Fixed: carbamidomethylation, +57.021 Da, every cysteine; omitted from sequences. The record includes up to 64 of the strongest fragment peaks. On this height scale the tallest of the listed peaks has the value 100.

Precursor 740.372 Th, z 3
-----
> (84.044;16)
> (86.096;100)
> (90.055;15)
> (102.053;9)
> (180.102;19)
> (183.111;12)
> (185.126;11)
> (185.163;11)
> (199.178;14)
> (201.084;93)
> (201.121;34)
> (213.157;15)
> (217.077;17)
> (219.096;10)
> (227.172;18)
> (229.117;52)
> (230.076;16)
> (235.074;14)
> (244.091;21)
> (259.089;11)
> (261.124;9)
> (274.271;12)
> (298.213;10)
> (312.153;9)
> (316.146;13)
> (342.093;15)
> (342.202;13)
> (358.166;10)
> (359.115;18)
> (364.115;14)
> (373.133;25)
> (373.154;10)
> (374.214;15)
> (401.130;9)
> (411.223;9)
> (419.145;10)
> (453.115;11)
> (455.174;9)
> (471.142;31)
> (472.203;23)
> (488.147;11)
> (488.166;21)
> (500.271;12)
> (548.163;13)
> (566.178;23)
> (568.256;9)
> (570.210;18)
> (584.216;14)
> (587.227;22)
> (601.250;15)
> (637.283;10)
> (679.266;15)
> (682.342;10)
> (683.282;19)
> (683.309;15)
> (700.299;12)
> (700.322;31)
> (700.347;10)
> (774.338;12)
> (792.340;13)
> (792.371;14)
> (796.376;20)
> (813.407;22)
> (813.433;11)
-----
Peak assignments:
y_1: 90.055
y_2: 219.096
b_2: 229.117
b_4: 472.203
b_5: 601.250
b_6: 700.322
b_7: 813.407
y_2-H2O: 201.084
b_4-NH3: 455.174
b_5-NH3: 584.216
b_6-NH3: 683.282
b_7-NH3: 796.376
a_2: 201.121
int. ILA: 298.213
int. EVL: 342.202
int. LIM(+15.99): 374.214
int. SESD: 419.145
int. DNEE: 488.166
imm(E-H2O): 84.044
imm(L/I): 86.096
Top hit: IDNEEVLIM(+15.99)SESDILAIVEA
Estimated confidence: highly likely, 90%
Next best: none in contention
Molecular formula: C95H159N21O37S
Bonds covered: 7 of 19
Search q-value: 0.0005

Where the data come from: The origin of the sample is Klebsiella pneumoniae. Experimental condition: extract: phosphopeptide enrichment. The digest was prepared with trypsin. The experiment used TripleTOF 5600 as its mass spectrometer.